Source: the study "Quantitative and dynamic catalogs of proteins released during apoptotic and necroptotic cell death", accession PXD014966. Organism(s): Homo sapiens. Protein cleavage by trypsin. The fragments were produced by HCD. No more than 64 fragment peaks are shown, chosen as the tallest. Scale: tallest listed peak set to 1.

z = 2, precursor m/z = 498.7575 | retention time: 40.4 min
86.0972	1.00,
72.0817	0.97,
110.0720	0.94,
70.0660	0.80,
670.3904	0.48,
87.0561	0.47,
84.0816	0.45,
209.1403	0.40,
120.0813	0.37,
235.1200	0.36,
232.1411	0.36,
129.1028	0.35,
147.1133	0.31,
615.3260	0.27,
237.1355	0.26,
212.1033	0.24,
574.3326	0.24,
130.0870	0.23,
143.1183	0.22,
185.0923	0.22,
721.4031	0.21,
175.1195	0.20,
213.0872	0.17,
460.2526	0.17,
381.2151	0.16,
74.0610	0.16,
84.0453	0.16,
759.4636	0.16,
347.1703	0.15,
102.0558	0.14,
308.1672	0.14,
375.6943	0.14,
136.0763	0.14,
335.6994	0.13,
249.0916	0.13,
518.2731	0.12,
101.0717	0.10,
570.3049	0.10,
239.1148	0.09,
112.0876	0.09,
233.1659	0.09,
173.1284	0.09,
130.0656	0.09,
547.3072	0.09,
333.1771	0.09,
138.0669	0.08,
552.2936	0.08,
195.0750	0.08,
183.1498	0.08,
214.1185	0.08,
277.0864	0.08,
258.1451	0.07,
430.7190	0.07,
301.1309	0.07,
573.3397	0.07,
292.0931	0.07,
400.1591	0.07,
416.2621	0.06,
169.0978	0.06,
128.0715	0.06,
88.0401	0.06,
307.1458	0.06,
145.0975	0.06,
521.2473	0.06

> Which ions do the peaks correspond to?
70.0660 [imm(P)], 86.0972 [imm(L/I)], 87.0561 [imm(N)], 88.0401 [a1], 112.0876 [imm(R-NH3)], 175.1195 [y1], 185.0923 [a2], 195.0750 [b2-H2O], 213.0872 [b2], 232.1411 [y2], 335.6994 [y6^2], 347.1703 [y3], 460.2526 [y4], 573.3397 [y5], 670.3904 [y6]

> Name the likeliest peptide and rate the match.
DPNPIIDGR
Chance of being right: 0.99
Alternative assignments: none found
Another precursor seems to contribute: LFHTAPNVPHYAK/3 at m/z 498.93, with 147.1133 [y1], 381.2151 [y3], 518.2731 [y4], 570.3049 [b5], 615.3260 [y5]